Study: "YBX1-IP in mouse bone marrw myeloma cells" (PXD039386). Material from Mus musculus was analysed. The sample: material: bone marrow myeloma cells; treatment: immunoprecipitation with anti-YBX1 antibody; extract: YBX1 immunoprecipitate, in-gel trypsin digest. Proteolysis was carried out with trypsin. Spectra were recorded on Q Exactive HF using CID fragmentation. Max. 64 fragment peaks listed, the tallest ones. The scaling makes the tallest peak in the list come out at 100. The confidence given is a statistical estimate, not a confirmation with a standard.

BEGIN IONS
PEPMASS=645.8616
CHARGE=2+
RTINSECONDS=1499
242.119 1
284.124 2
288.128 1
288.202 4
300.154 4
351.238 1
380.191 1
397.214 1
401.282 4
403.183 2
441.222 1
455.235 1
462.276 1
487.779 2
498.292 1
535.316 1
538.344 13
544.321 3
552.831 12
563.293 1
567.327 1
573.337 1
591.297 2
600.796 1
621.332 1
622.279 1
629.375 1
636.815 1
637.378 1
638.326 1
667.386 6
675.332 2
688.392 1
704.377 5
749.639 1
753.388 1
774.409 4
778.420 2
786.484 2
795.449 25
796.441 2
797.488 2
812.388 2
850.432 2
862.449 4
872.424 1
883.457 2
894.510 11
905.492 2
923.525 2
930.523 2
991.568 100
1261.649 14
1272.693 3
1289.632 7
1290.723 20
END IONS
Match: GELPVQEHLLR (prob. 99%)
Mods: none | Formula: C57H95N17O17 | Error: -0.4 ppm | Explained intensity: 65% | Bond coverage: 8 of 10 | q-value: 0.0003 | Protein: Cytospin-A (Specc1l, Q2KN98) | Position in protein: 910-920
Assignments:
y2+ 288.20
b3+ 300.15
internal-EHL 380.19
b4+ 397.21
y3+ 401.28
y8-NH3++ 487.78
y4+ 538.34
y9-NH3++ 544.32
y9++ 552.83
y5+ 667.39
b7+ 753.39
y6-NH3+ 778.42
y6+ 795.45
b8-H2O+ 872.42
y7+ 894.51
y8+ 991.57